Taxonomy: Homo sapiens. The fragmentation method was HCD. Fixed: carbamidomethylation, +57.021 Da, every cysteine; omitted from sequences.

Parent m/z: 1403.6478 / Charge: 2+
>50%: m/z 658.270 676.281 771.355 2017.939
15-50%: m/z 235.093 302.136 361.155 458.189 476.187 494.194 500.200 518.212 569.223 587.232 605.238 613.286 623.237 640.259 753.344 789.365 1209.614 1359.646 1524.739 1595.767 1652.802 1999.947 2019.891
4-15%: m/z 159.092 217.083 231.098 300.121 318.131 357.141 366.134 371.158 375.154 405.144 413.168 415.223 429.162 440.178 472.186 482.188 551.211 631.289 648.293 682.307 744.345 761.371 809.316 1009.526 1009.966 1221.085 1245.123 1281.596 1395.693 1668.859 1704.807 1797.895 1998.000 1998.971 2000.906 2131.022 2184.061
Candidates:
1. SASETEALPSETRPLVEAEWEAGMTD	99%
Elemental formula: C118H184N30O47S | Matched intensity: 64% | Bonds covered: 13 of 25 | Protein: Probable methyltransferase-like protein 25 (METTL25, Q8N6Q8) | Observed mass: 2805.281 Da
Marked peaks: 159.092 imm. W | 217.083 y2-18 | 231.098 internal ET | 235.093 y2 | 300.121 internal SET-18 | 302.136 internal TEA | 318.131 internal SET | 357.141 b4-18 | 361.155 internal AGMT | 366.134 y3 | 375.154 b4 | 405.144 y4-18 | 415.223 internal TEAL | 458.189 b5-18 | 476.187 y5-18 | 494.194 y5 | 587.232 b6-18 | 605.238 b6 | 623.237 y6 | 658.270 b7-18 | 676.281 b7 | 761.371 a8 | 771.355 b8-18 | 789.365 b8 | 809.316 y7 | 1221.085 b23^2 | 1359.646 b13 | 1668.859 b16 | 1704.807 y15 | 1797.895 b17 | 1998.000 b19 | 2000.906 y18-17 | 2017.939 y18 | 2131.022 y19 | 2184.061 b20